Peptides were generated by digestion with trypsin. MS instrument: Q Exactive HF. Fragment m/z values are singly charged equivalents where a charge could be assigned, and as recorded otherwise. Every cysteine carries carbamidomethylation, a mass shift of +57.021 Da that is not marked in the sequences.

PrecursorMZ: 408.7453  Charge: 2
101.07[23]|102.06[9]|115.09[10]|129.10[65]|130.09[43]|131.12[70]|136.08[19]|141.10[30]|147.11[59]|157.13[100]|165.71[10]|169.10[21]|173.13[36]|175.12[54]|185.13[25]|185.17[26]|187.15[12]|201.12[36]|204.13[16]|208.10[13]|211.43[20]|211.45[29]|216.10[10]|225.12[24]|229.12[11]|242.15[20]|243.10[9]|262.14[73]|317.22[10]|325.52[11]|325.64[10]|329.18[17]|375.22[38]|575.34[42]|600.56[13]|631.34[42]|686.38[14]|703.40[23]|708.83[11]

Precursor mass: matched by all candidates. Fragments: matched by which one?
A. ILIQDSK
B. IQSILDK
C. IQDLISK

Option B.

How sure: 99%
Peak assignments: [(262.14, "y2"), (129.10, "y1-18"), (147.11, "y1"), (130.09, "y1-17"), (575.34, "y5"), (375.22, "y3"), (225.12, "b2-17"), (703.40, "y6"), (101.07, "imm(Q)"), (242.15, "b2"), (329.18, "b3")]